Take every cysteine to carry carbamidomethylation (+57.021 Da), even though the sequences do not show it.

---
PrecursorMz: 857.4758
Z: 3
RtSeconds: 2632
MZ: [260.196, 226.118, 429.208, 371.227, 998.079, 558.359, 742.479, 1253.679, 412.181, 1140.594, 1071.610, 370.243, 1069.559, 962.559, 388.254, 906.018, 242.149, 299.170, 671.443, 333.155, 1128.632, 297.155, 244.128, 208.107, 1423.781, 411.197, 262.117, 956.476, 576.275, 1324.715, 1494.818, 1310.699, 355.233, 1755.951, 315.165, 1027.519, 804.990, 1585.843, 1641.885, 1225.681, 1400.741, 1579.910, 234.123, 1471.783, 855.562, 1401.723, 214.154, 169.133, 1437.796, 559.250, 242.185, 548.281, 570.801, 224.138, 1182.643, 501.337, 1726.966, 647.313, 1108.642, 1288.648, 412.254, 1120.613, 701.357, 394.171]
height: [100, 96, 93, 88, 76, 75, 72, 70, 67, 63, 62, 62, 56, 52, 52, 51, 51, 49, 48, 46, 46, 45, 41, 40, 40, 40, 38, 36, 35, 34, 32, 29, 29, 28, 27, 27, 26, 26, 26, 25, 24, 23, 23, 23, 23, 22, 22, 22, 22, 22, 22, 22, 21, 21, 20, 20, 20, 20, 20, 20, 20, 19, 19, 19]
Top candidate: ADKNFALSDQIRDQLIALGIQLK
Certainty: 99%
Monoisotopic mass: 2569.4228 Da | Error: -6.7 ppm | Matched intensity: 62% | Bond coverage: 13 of 22 | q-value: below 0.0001 | Precursor neutral mass: 2569.406 Da
Marked peaks: 260.20 y2+ | 388.25 y3+ | 501.34 y4+ | 558.36 y5+ | 671.44 y6+ | 742.48 y7+ | 855.56 y8+ | 804.99 y14++ | 906.02 y16++ | 962.56 y17++ | 998.08 y18++ | 1071.61 y19++ | 1128.63 y20++ | 315.17 b3+ | 429.21 b4+ | 576.28 b5+ | 647.31 b6+ | 242.19 y2-H2O+ | 370.24 y3-H2O+ | 371.23 y3-NH3+ | 297.16 b3-H2O+ | 411.20 b4-H2O+ | 412.18 b4-NH3+ | 559.25 b5-NH3+ | 548.28 a5+ | 214.15 int(QI-CO) | 234.12 int(NF-CO) | 242.15 int(QI) | 244.13 int(DK) | 262.12 int(NF) | 299.17 int(GIQ) | 333.16 int(NFA) | 355.23 int(QLI) | 412.25 int(LGIQ)

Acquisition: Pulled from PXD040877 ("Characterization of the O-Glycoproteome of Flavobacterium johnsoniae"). Sample species: Flavobacterium johnsoniae UW101. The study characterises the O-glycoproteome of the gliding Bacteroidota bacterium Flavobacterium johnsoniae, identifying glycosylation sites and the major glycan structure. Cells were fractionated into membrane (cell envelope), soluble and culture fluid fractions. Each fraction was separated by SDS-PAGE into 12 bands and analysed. Sample details: strain: UW101; material: soluble fraction; extract: SDS-PAGE gel bands, trypsin digest. Peptides were generated by digestion with trypsin. Tandem mass spectra were obtained on Orbitrap Fusion Lumos.